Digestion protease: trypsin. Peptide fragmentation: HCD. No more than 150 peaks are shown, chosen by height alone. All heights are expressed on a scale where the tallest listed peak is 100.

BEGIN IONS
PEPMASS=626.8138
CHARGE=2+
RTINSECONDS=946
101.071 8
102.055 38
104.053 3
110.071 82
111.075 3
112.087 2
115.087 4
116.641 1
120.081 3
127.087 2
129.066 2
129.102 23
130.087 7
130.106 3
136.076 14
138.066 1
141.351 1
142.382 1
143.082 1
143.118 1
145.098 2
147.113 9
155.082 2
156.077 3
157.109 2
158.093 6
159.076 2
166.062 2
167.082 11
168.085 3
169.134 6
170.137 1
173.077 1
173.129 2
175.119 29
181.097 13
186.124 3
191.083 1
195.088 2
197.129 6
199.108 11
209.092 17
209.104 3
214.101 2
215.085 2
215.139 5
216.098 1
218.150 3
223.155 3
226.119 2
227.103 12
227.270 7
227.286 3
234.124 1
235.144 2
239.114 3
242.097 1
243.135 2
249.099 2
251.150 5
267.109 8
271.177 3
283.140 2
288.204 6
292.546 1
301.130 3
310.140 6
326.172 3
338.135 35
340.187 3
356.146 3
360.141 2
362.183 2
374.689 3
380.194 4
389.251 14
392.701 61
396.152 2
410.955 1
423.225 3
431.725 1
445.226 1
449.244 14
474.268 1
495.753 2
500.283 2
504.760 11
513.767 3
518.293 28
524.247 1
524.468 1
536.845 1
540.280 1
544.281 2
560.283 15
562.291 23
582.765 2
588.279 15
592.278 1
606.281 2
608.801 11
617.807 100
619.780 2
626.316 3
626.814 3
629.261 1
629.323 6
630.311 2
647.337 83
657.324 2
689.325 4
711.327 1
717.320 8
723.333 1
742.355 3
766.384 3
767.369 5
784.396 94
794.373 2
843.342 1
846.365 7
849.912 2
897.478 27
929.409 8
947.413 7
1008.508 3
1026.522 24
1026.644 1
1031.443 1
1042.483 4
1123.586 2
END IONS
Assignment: EPELHEETLR (0.99)
Mods: none
Share of listed intensity explained: 75%
Backbone bonds with an ion: 9 of 9
Neutral mass: 1251.613 Da
Order not shown by the fragments: none
Peak identities: 617.807 = p-H2O++, 784.396 = y6+, 647.337 = y5+, 110.071 = H immonium, 392.701 = y6++, 102.055 = a1+, 338.135 = b3-H2O+, 175.119 = y1+, 518.293 = y4+, 897.478 = y7+, 1026.522 = y8+, 562.291 = y9++, 209.092 = b2-H2O+, 588.279 = b5-H2O+, 449.244 = y7++, 389.251 = y3+, 227.103 = b2+, 199.108 = a2+, 504.760 = y8-H2O++, 717.320 = b6-H2O+, 267.109 = int HE, 846.365 = b7-H2O+, 947.413 = b8-H2O+, 629.323 = y5-H2O+, 158.093 = y1-NH3+, 197.129 = int TL-H2O, 288.204 = y2+, 251.150 = int LH, 215.139 = int TL, 767.369 = y6-NH3+, 380.194 = int ELH, 626.814 = p++, 356.146 = b3+, 513.767 = y8++, 1008.508 = y8-H2O+, 223.155 = int LH-CO, 766.384 = y6-H2O+, 271.177 = y2-NH3+, 111.075 = H immonium isotope, 340.187 = int PEL, 239.114 = int HE-CO, 396.152 = int HEE, 500.283 = y4-H2O+, 112.087 = R-NH3 immonium, 249.099 = int HE-H2O, 630.311 = y5-NH3+, 1123.586 = y9+, 360.141 = int EET, 362.183 = int ELH-H2O, 243.135 = int EL, 157.109 = y1-H2O+